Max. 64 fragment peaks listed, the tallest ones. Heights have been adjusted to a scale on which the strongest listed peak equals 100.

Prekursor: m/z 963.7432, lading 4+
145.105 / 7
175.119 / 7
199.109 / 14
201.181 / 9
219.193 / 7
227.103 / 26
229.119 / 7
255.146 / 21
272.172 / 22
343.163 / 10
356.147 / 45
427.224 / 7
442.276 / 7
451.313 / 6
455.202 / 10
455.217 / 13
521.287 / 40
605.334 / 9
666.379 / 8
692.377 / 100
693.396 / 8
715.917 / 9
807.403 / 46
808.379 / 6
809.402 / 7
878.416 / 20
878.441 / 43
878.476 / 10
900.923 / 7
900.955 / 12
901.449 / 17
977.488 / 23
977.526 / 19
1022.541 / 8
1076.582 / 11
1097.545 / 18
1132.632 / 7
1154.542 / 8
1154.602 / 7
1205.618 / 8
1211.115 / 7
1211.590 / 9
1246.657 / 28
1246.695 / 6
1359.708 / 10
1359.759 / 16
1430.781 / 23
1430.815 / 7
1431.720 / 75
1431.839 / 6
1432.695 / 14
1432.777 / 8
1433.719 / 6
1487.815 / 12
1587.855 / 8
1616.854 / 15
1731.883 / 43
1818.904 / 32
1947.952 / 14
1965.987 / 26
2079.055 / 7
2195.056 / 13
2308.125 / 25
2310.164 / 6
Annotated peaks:
175.12,y1 +R
272.17,y2 +P
442.28,y4 +GL
605.33,y5 +Y
692.38,y6 +S
807.40,y7 +N(+0.98)
878.44,y8 +A
977.49,y9 +V
1076.58,y10 +V
1205.62,y11 +E
1431.72,y13 +PE
1211.59,y22^2
521.29,b2 +(+304.21)-TD
1132.63,b8
1246.66,b9 +N
1359.76,b10 +L
1430.78,b11 +A
1487.82,b12 +G
1616.85,b13 +E
1731.88,b14 +N(+0.98)
1818.90,b15 +S
1965.99,b16 +F
2079.06,b17 +I
1097.55,b18^2 +D
2308.13,b19 +N
1211.12,b20^2 +L
255.15,y2-NH3
900.96,b15-H2O^2
901.45,b15-NH3^2
1947.95,b16-H2O
199.11,int PE-CO
227.10,int PE
229.12,int ID
343.16,int IDN
356.15,int PEE
455.22,int PEEV
Peptide: (+304.21)-TDSRPSIANLAGEN(+0.98)SFIDNLPEEVVAN(+0.98)SYGLPR
ID confidence: 98%
Formula: C160[13C]7H263N44[15N]O59
Bonds covered: 24 of 32
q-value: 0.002
Observed mass: 3850.944 Da
Order not fixed by the main ion series: T1-D2, S3-A8, P21-E22, G30-L31

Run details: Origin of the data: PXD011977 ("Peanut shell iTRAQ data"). The biological source of the sample is Arachis hypogaea. Protein cleavage by trypsin. The instrument was TripleTOF 5600.